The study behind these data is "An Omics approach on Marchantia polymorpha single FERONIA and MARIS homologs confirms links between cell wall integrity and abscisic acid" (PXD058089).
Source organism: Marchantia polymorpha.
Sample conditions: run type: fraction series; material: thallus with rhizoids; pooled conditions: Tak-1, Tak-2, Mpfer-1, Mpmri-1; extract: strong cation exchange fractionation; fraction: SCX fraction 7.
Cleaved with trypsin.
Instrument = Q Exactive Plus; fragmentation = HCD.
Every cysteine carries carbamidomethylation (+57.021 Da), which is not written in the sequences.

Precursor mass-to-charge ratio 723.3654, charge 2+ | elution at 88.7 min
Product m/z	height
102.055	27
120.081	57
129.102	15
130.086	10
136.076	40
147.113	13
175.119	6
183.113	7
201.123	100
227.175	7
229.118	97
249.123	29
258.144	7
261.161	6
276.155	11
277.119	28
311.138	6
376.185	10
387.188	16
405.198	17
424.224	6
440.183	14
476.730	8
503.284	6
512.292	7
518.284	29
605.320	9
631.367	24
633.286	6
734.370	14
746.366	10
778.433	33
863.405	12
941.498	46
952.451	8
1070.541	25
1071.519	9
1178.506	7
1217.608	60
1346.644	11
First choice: VEFEYFLLEEK, 99%
Chemical formula: C70H100N12O21
Theoretical neutral mass: 1444.7126 Da
Error: +2.5 ppm
Bonds covered: 10 of 10
Source protein: starch synthase (AXG93_4085s1320, A0A176WHZ6)
Protein positions: 364-374
Species: Marchantia polymorpha
Order taken from the database: none
Peak identities: y1 147.113, y2 276.155, y3 405.198, y4 518.284, y5 631.367, y6 778.433, y7 941.498, y8 1070.541, y9 1217.608, y10 1346.644, b2 229.118, b3 376.185, y1-H2O 129.102, y1-NH3 130.086, y2-H2O 258.144, y3-H2O 387.188, a2 201.123, internal-LL 227.175, internal-EF-CO 249.123, internal-FL 261.161, internal-EF 277.119, internal-YF 311.138, internal-YFL 424.224, internal-FEY 440.183, internal-FLLE 503.284, immonium E 102.055, immonium F 120.081, immonium Y 136.076